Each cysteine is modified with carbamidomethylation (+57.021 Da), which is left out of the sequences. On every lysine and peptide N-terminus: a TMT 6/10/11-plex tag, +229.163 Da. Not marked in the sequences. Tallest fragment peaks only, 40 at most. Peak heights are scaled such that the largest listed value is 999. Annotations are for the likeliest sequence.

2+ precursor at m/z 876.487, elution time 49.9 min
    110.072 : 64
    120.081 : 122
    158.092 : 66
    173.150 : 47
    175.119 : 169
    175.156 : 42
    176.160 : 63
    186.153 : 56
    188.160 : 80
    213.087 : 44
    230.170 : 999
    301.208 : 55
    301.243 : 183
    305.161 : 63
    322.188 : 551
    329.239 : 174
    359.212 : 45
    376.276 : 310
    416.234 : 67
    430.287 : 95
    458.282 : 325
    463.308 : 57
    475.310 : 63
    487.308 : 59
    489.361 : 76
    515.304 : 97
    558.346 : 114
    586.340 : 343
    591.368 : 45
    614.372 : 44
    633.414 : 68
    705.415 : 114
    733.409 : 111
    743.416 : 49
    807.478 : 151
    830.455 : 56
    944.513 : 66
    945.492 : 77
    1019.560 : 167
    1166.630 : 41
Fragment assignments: 376.276 (y1); 489.361 (y2); 633.414 (y4); 807.478 (y6); 1019.560 (y8); 1166.630 (y9); 329.239 (b1); 458.282 (b2); 586.340 (b3); 733.409 (b4); 830.455 (b5); 945.492 (b6); 301.243 (a1); 430.287 (a2); 558.346 (a3); 705.415 (a4); 213.087 (PD internal); 120.081 (F immonium); 230.170 (tag ion)
Call: VEQFPDSSGSLK (99%)
Modifications: only the fixed ones | Theoretical neutral mass: 1750.9507 Da | Intensity explained: 66% | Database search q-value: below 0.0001 | Protein's organism: Mus musculus | Neutral mass: 1750.959 Da | Order taken from the database: G9-S10

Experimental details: Origin (species): Mus musculus. Recorded for this sample: material: skeletal muscle. Protease used: trypsin. The spectra were recorded on Q Exactive HF.